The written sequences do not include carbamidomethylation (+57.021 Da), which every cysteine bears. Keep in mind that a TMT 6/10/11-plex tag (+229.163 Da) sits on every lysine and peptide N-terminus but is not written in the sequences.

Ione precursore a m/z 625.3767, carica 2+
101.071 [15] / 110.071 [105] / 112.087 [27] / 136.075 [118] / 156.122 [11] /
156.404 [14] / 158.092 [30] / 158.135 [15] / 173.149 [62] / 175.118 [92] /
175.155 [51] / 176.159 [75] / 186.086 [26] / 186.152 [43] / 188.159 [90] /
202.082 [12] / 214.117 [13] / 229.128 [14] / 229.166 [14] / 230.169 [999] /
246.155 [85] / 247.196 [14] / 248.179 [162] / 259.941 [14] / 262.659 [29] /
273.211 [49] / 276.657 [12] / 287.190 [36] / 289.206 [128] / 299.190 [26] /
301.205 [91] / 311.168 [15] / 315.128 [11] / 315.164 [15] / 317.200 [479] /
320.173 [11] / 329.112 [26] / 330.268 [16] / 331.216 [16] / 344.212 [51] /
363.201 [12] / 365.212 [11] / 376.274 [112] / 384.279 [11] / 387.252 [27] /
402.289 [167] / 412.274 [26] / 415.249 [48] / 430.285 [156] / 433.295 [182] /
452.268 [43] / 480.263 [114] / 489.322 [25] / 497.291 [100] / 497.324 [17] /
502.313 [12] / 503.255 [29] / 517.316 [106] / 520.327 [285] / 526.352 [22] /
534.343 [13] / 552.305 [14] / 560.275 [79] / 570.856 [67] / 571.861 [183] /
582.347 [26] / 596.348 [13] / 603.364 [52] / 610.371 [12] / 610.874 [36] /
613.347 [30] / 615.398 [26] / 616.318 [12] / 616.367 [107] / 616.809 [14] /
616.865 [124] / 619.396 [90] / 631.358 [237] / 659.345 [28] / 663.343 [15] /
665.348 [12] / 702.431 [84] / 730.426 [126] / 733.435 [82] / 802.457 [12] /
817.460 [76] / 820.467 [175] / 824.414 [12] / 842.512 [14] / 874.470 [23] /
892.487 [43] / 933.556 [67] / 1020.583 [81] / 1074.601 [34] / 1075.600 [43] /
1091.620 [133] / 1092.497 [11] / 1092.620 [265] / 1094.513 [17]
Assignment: SISNVSGK
Estimated probability: 99%
Theoretical neutral mass: 1248.7443 Da
Precursor error: -4.4 ppm
Share of listed intensity explained: 56%
Protein: Transcription initiation factor TFIID subunit 2 (Taf2, Q8C176)
Protein's organism: Mus musculus
Measured neutral mass: 1248.739 Da
Order not fixed by the main ion series: none
What each peak is: 376.274 (y1); 433.295 (y2); 520.327 (y3); 619.396 (y4); 733.435 (y5); 820.467 (y6); 933.556 (y7); 317.200 (b1); 430.285 (b2); 517.316 (b3); 631.358 (b4); 730.426 (b5); 817.460 (b6); 874.470 (b7); 502.313 (y3-H2O); 802.457 (y6-H2O); 412.274 (b2-H2O); 613.347 (b4-H2O); 289.206 (a1); 402.289 (a2); 489.322 (a3); 603.364 (a4); 702.431 (a5); 616.367 (prec-H2O^2+); 616.865 (prec-NH3^2+); 315.164 (internal-ISN); 230.169 (intact tag)

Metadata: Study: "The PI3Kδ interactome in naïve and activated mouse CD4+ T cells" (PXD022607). The sample comes from Mus musculus. Recorded for this sample: material: CD4+ T cell blasts; extract: streptavidin affinity purification; mixed: p110δ-AviTag vs control pull-down, unstimulated vs TCR-stimulated. The proteins were cleaved with trypsin. Instrument: Q Exactive Plus (fragmentation by HCD).